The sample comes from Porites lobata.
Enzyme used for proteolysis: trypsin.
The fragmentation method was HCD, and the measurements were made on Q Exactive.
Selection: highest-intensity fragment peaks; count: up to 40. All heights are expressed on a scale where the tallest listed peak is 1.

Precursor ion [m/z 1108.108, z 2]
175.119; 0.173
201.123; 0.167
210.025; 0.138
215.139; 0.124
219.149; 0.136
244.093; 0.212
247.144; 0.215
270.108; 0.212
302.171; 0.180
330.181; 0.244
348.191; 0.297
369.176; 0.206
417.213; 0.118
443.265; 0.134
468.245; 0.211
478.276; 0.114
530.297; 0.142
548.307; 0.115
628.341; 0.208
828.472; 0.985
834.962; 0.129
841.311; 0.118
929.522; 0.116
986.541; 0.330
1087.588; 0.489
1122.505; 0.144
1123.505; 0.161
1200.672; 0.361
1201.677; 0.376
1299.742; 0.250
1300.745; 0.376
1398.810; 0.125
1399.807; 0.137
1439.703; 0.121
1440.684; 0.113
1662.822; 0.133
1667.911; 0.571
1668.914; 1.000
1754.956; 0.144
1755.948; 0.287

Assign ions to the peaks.
175.119: y1
478.276: y4
828.472: y8
929.522: y9
986.541: y10
1087.588: y11
1200.672: y12
1299.742: y13
1398.810: y14
1667.911: y17
1754.956: y18
247.144: b2
348.191: b3
548.307: b5
330.181: b3-18
443.265: b4-18
530.297: b5-18
219.149: a2
201.123: int. VT
215.139: int. TL
270.108: int. PGD
302.171: int. TLS
369.176: int. PGDV
468.245: int. PGDVV
1201.677: y12 isotope
1300.745: y13 isotope
1399.807: y14 isotope
1668.914: y17 isotope
1755.948: y18 isotope

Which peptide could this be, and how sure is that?
FVTLSPGDVVITGTPPGVGVFR [high]